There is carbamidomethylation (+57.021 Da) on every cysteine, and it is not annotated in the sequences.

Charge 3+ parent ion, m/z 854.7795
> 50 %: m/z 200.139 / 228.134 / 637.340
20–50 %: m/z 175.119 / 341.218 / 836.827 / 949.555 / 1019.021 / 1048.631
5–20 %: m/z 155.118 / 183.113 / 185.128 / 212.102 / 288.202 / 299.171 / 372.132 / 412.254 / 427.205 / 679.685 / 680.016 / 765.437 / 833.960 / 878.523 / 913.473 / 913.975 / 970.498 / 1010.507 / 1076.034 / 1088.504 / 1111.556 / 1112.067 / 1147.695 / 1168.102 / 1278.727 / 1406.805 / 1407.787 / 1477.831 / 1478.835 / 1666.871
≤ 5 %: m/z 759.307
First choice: NIIANPNCSTAQMVVALKPLHDR
Chance of being right: 99%
Competing matches: n/a
Modifications: only the fixed ones | Calculated mass: 2561.3206 Da | Error: -1.6 ppm | Bonds covered: 17 of 22 | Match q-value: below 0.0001 | From protein: Aspartate-semialdehyde dehydrogenase (asd, Q5LM52) | Taxon: Ruegeria pomeroyi | Measured neutral mass: 2561.317 Da | Order taken from the database: N1-I2, C8-T10, P19-L20, H21-D22
Peak annotations:
175.12	y1
185.13	internal-IA
200.14	a2
212.10	internal-NP
228.13	b2
299.17	internal-IAN
341.22	b3
372.13	internal-PNC
412.25	b4
427.21	y3
637.34	y5
765.44	y6
878.52	y7
913.47	y16^2+
913.98	y16^2+ isotope
949.56	y8
970.50	y17^2+
1010.51	y18-NH3^2+
1019.02	y18^2+
1048.63	y9
1076.03	y19^2+
1111.56	y20^2+
1112.07	y20^2+ isotope
1147.70	y10
1168.10	y21^2+
1278.73	y11
1406.81	y12
1477.83	y13
1478.84	y13 isotope

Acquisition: Species in the dataset: Alteromonas macleodii and Ruegeria pomeroyi DSS-3. Experimental condition: strain: DSS-3; material: cells; medium: acetate. Peptides were generated by digestion with trypsin. Run on Orbitrap Fusion.